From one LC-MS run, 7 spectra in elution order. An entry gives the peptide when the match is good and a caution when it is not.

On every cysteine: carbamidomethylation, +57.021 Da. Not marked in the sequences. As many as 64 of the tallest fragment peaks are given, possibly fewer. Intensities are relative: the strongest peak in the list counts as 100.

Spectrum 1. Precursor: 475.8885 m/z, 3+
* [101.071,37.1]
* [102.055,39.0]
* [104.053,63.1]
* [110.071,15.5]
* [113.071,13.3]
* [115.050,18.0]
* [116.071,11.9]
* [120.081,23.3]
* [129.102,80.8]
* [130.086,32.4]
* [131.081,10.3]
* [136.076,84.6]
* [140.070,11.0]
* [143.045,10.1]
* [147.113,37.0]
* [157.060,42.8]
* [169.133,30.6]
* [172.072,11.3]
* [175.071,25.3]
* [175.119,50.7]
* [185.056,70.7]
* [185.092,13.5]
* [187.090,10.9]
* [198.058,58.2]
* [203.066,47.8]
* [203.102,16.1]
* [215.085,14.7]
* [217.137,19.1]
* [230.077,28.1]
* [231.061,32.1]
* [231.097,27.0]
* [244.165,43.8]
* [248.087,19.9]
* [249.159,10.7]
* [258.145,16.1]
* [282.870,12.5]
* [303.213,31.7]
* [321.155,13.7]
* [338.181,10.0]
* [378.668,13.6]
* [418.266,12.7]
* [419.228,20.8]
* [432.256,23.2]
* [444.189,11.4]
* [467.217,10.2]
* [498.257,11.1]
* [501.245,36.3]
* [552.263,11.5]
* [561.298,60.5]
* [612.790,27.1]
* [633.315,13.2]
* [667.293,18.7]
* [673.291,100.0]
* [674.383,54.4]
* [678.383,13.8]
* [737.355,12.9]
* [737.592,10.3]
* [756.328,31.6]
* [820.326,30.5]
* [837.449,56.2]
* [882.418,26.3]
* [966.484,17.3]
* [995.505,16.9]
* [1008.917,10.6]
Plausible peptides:
1) DDQTEYIEEKR (confidence 99%)
PTMs: none
Theoretical neutral mass: 1424.6420 Da
Ion assignments: immonium Q at 101.071; immonium E at 102.055; immonium Y at 136.076; y1 at 175.119; a2 at 203.066; b2 at 231.061; y2 at 303.213; y6++ at 419.228; y3 at 432.256; y4 at 561.298; y5 at 674.383; y6 at 837.449; y7 at 966.484

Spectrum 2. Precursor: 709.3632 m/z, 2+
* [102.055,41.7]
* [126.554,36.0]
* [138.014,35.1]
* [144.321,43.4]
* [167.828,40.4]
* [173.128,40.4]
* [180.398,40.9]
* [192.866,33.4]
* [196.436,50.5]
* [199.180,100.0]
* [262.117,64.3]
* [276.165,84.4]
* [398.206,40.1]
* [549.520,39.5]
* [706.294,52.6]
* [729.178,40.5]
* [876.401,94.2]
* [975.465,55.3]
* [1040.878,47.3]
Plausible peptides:
1) ILESVGIEADDTR (confidence 90%)
PTMs: none
Theoretical neutral mass: 1416.7096 Da
Ion assignments: immonium E at 102.055; a2 at 199.180; y2 at 276.165; y6 at 706.294; y8 at 876.401; y9 at 975.465

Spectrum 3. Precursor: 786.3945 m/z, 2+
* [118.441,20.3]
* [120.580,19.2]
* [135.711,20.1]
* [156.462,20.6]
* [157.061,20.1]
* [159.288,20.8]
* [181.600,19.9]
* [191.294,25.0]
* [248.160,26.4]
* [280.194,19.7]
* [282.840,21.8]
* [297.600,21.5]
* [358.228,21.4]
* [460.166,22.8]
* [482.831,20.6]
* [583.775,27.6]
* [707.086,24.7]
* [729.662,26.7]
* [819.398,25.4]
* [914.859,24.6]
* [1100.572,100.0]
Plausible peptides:
1) SGVNNPLAQADWATK (confidence 60%)
Ion assignments: y2 at 248.160; y7 at 819.398; y10 at 1100.572

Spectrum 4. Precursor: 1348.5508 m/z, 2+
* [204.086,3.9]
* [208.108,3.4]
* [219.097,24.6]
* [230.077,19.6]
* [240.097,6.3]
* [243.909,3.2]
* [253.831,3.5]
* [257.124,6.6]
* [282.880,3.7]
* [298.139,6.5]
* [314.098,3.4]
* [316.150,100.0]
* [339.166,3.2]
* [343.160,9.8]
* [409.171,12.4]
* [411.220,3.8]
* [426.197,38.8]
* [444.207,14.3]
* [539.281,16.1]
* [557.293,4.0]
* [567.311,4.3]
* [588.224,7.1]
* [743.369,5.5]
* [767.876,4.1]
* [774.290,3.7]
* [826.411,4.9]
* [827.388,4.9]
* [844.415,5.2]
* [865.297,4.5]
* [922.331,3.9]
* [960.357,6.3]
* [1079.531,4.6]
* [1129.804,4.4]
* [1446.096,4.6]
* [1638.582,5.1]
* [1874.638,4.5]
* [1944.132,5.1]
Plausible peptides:
1) DNLTLWTSDSCQADGEDSEQQPAE (confidence 90%)
PTMs: only the fixed ones
Theoretical neutral mass: 2695.0828 Da
Ion assignments: y2 at 219.097; b2 at 230.077; int QQ at 257.124; y3-H2O at 298.139; y3 at 316.150; b3 at 343.160; b4-H2O at 426.197; b4 at 444.207; b5-H2O at 539.281; b5 at 557.293; b6 at 743.369; b7-H2O at 826.411; b7-NH3 at 827.388; b7 at 844.415

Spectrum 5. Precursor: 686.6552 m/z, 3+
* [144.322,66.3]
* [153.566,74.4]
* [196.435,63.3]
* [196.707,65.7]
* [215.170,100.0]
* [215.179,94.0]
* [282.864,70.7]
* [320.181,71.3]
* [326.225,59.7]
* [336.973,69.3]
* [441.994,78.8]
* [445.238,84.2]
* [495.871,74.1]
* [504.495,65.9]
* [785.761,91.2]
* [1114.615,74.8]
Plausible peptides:
1) HTLIHTGEKPFSCGECGK (confidence 60%)
Ion assignments: b8++ at 445.238; b10 at 1114.615

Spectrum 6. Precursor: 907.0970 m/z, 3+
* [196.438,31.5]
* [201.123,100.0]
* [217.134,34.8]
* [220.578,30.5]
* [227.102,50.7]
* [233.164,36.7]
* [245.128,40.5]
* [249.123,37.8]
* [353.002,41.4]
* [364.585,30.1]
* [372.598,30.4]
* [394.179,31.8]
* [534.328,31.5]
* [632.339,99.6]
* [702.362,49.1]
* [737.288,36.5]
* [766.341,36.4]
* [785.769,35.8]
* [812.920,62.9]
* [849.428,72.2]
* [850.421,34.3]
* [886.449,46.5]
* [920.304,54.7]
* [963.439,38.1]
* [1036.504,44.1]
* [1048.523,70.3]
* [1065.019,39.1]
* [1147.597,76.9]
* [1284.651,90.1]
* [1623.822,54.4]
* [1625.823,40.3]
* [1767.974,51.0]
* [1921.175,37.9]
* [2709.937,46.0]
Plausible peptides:
1) SLEDFGDGGAFPEIHVAQFPLEMGR (confidence 90%)
PTMs: none
Theoretical neutral mass: 2718.2748 Da
Ion assignments: b2 at 201.123; y6 at 702.362; y7 at 849.428; y9 at 1048.523; y10 at 1147.597; y11 at 1284.651; y14 at 1623.822

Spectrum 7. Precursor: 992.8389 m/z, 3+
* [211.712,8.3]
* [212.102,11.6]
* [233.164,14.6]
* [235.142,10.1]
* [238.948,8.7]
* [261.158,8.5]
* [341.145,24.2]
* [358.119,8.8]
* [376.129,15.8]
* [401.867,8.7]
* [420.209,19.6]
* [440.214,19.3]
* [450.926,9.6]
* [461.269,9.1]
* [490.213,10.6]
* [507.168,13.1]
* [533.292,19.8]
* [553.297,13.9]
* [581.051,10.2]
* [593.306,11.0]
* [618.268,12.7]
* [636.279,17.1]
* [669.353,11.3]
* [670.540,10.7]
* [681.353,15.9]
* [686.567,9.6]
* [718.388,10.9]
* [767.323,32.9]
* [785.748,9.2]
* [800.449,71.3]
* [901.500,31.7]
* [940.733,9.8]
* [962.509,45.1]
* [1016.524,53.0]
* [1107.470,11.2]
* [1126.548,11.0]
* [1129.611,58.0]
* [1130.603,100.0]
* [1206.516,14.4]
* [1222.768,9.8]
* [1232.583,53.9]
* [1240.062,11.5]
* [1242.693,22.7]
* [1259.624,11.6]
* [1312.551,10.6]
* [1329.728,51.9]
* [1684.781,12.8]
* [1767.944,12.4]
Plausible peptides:
1) FICSQMPNEVLQSISIIDTPGILSGEK (confidence 99%)
PTMs: only the fixed ones
Theoretical neutral mass: 2975.4984 Da
Ion assignments: int PN at 212.102; a2 at 233.164; b2 at 261.158; int PNE at 341.145; int CSQ-H2O at 358.119; int CSQ at 376.129; y4 at 420.209; int PNEV at 440.214; b4-H2O at 490.213; int CSQM at 507.168; y5 at 533.292; int PNEVL at 553.297; b5-H2O at 618.268; b5 at 636.279; int PNEVLQ at 681.353; b6 at 767.323; y8 at 800.449; y9 at 901.500; y10 at 1016.524; b9 at 1107.470; y11 at 1129.611; b10 at 1206.516; y12 at 1242.693; y13 at 1329.728

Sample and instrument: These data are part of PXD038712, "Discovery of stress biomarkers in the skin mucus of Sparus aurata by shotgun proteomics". Source species: Sparus aurata. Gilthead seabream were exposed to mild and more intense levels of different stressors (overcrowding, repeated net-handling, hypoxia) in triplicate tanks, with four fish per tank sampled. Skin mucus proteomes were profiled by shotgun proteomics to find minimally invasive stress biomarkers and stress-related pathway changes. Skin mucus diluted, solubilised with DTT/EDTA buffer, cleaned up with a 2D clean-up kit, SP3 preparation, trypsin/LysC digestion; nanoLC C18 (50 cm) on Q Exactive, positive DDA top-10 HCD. Sample details: material: skin mucus; treatment: hypoxia. Digestion protease: trypsin. Instrument | Q Exactive.